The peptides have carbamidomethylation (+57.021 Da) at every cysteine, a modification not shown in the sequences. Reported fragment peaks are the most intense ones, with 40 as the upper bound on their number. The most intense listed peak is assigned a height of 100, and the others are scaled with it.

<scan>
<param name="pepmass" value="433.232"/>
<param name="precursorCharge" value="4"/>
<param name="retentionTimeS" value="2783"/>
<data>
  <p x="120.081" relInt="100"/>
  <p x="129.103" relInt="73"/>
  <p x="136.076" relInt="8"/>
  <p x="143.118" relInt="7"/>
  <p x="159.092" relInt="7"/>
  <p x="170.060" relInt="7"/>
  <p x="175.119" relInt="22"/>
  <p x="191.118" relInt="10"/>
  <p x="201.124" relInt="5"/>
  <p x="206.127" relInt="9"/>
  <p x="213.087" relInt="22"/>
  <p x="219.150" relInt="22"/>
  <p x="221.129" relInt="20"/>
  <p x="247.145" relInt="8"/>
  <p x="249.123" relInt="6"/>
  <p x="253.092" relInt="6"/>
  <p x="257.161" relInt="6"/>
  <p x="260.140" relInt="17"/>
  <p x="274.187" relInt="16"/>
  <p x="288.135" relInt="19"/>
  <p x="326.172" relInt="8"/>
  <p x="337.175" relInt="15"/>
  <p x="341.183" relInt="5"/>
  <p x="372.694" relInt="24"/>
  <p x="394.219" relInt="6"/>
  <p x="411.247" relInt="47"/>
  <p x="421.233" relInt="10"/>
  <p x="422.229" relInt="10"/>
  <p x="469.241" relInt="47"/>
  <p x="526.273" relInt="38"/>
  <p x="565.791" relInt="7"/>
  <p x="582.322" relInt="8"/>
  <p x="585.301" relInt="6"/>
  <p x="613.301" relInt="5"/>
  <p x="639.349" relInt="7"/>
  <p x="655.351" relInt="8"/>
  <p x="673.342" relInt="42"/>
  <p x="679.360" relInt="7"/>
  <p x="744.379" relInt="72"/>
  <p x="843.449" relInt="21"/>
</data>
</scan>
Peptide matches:
1. GAKPDIGTFVAFDHVR - very strong
PTMs: none
Formula: C79H120N22O22
Monoisotopic mass: 1728.8948 Da
Intensity explained: 76%
Order taken from the database: G1-K3, P4-D5, T8-F9
Labelled peaks: 120.081 = Imm-F | 175.119 = y1 | 206.127 = y3^2+ | 213.087 = internal-PD | 219.150 = internal-FV-CO | 221.129 = internal-TF-CO | 247.145 = internal-FV | 249.123 = internal-TF | 253.092 = internal-DH | 257.161 = b3 | 274.187 = y2 | 326.172 = internal-PDI | 337.175 = y5^2+ | 341.183 = internal-KPD | 372.694 = y6^2+ | 394.219 = y3-NH3 | 411.247 = y3 | 422.229 = y7^2+ | 469.241 = b5 | 526.273 = y4 | 565.791 = y10-H2O^2+ | 582.322 = b6 | 639.349 = b7 | 673.342 = y5 | 744.379 = y6 | 843.449 = y7

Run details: The digesting enzyme was trypsin. Fragmented using HCD.